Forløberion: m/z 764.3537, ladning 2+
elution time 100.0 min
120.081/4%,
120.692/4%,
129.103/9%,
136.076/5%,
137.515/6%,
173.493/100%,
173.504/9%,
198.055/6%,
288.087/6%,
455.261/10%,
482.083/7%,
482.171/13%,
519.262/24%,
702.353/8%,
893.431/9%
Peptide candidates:
1. VGGC(+58.01)FLNLM(+15.99)PQM(+15.99)K (0.60)
Assignments:
mz,ion
519.262,y4
455.261,y4-CH4SO
129.103,a2
893.431,y7
120.081,immonium F

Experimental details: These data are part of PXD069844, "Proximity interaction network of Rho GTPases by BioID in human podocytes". Taxon: Homo sapiens. Experimental condition: material: immortalized podocytes, streptavidin pulldown; treatment: BioID bait Rac1; genotype: nucleotide-free mutant. Proteins were digested with trypsin. Mass spectrometer: Orbitrap Fusion.